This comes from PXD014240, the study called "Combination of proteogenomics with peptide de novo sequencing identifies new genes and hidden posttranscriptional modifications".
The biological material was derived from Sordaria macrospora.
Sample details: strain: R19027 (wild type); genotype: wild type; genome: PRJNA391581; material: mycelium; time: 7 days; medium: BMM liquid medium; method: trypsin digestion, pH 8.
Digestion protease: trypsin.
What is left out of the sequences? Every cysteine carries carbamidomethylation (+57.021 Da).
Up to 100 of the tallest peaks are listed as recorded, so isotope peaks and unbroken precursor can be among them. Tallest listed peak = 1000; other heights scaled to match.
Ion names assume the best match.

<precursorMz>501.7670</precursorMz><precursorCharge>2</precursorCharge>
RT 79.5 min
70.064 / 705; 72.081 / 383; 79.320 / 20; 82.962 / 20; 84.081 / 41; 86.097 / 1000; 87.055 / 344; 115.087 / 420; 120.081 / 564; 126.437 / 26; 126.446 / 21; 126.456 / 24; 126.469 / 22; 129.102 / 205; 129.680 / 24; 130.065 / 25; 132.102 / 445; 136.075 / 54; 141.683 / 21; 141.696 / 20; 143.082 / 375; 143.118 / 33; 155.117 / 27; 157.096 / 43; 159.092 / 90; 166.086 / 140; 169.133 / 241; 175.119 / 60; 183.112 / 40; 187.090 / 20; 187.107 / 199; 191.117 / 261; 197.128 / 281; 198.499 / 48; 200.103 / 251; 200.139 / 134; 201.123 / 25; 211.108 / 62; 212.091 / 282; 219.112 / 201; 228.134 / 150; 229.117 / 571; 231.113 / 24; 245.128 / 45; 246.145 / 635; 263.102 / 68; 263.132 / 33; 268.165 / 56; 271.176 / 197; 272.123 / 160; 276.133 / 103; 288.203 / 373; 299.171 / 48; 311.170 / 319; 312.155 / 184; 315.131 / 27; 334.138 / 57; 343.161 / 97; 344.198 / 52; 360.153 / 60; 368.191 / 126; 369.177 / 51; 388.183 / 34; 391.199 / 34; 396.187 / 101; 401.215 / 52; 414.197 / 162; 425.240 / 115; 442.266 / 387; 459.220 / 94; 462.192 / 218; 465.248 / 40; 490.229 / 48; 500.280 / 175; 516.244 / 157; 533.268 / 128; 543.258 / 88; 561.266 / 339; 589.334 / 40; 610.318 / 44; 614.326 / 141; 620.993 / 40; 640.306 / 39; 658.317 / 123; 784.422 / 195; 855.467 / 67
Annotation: 70.064 immonium P | 72.081 immonium V | 86.097 immonium L/I | 87.055 immonium N | 115.087 a2 | 120.081 immonium F | 129.102 internal GV-28 | 132.102 y1 | 143.082 b2 | 157.096 internal GV | 169.133 internal PV-28 | 197.128 internal PV | 200.103 b3 | 228.134 y2-18 | 229.117 y2-17 | 245.128 internal FP | 246.145 y2 | 263.102 internal DF | 271.176 a4 | 272.123 internal GVD | 299.171 b4 | 311.170 internal PVN | 343.161 internal AGVD | 344.198 internal FPV | 360.153 internal DFP | 396.187 b5-18 | 414.197 b5 | 425.240 y4-17 | 442.266 y4 | 459.220 internal VDFP | 533.268 a6 | 543.258 b6-18 | 561.266 b6 | 589.334 y5 | 640.306 b7-18 | 658.317 b7
ID: AAGVDFPVNL
Assignment confidence: 0.99
Matched intensity: 69% | Cleavages seen: 8 of 9 | From protein: Peptidase M20 dimerisation domain-containing protein (SMACR_06937, A0A8S8ZS56) | Neutral mass: 1001.519 Da | Termini: one end was not made by the enzyme